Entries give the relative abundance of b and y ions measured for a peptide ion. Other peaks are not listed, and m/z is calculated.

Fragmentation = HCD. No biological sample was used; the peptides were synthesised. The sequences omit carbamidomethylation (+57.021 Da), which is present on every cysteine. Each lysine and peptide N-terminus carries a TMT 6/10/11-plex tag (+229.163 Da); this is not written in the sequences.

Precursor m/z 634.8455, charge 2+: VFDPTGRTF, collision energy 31
166.086 1 y1
267.134 4 y2
329.239 11 b1
476.307 4 b2
501.782 9 b7++
552.306 3 b8++
591.334 100 b3
678.357 94 y6
789.434 2 b5
793.384 2 y7
846.456 1 b6
940.452 6 y8

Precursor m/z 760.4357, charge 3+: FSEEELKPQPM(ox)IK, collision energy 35
367.228 7 y4++
376.276 22 y1
377.239 13 b1
464.271 5 b2
479.783 2 y6++
489.360 10 y2
593.313 9 b3
636.395 1 y3
658.412 3 y7++
661.374 100 b7++
709.900 5 b8++
714.954 3 y8++
722.356 10 b4
733.448 37 y4
773.930 45 b9++
779.476 3 y9++
822.456 1 b10++
843.997 2 y10++
851.398 20 b5
895.974 2 b11++
908.518 1 y11++
952.034 5 y12++
952.516 5 b12++
958.559 19 y6
964.482 15 b6
1321.740 11 b7
1546.852 2 b9
1904.024 2 b12

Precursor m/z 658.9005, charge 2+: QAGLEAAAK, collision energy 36
358.229 100 b1
376.276 76 y1
429.266 50 b2
447.313 42 y2
486.287 22 b3
518.350 28 y3
589.387 68 y4
599.371 42 b4
718.430 44 y5
728.414 62 b5
799.451 22 b6
870.488 40 b7
888.535 58 y7
941.525 24 b8
959.572 84 y8

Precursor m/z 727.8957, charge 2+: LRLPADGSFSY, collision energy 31
182.081 7 y1
269.113 13 y2
343.254 1 b1
390.768 2 b5++
416.182 1 y3
448.282 100 b6++
476.793 2 b7++
499.355 3 b2
520.309 12 b8++
593.843 19 b9++
612.439 2 b3
637.359 24 b10++
780.529 1 b5
843.352 2 y8
895.556 4 b6
952.578 1 b7
1039.610 5 b8
1112.537 1 y10
1186.678 3 b9
1273.710 1 b10

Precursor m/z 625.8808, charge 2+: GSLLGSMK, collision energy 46
287.192 38 b1
374.224 100 b2
376.276 37 y1
487.308 69 b3
507.316 16 y2
594.348 11 y3
600.392 31 b4
651.370 26 y4
657.413 25 b5
744.445 17 b6
764.454 13 y5
875.486 2 b7
877.538 2 y6
964.570 1 y7

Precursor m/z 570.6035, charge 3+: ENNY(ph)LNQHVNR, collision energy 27
175.119 42 y1
263.148 63 y4++
289.162 54 y2
327.178 30 y5++
359.213 11 b1
384.199 26 y6++
388.230 62 y3
440.741 15 y7++
473.256 12 b2
525.289 91 y4
587.299 89 b3
653.348 50 y5
661.790 43 b8++
711.324 34 b9++
767.391 92 y6
830.328 100 b4
880.475 16 y7
943.412 31 b5
1057.455 41 b6
1185.514 23 b7

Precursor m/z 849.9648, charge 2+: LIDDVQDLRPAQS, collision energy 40
234.108 10 y2
305.146 4 y3
343.254 64 b1
402.198 26 y4
456.338 18 b2
558.299 6 y5
571.365 29 b3
649.369 3 b9++
671.383 100 y6
686.392 61 b4
785.461 13 b5
797.444 1 b12++
913.519 5 b6
1013.537 13 y9
1028.546 21 b7
1128.564 8 y10
1141.630 3 b8
1243.591 3 y11
1356.675 3 y12

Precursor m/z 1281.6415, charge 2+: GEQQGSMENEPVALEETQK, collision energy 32
287.192 7 b1
376.276 58 y1
416.234 33 b2
504.334 33 y2
544.293 46 b3
605.382 57 y3
672.351 49 b4
729.373 23 b5
734.425 47 y4
816.405 39 b6
863.467 54 y5
947.445 24 b7
976.551 35 y6
1047.588 55 y7
1076.488 45 b8
1190.531 25 b9
1243.710 100 y9
1319.573 73 b10
1372.752 16 y10
1486.795 17 y11
1515.695 9 b12
1586.732 9 b13
1699.816 9 b14

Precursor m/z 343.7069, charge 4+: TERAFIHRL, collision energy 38
213.135 8 y3++
288.203 23 y2
308.684 100 b3++
331.218 11 b1
344.203 19 b4++
417.737 11 b5++
425.262 46 y3
474.279 1 b6++
521.301 2 y8++
538.346 7 y4
685.414 2 y5
687.399 2 b4

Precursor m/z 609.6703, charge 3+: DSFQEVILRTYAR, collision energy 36
175.119 100 y1
345.197 23 b1
432.229 31 b2
496.306 77 y8++
510.267 31 y4
560.827 8 y9++
579.298 54 b3
659.372 8 b9++
698.391 15 y11++
707.356 46 b4
709.896 8 b10++
741.907 69 y12++
791.427 31 b11++
826.946 46 b12++
935.467 46 b6
1048.551 15 b7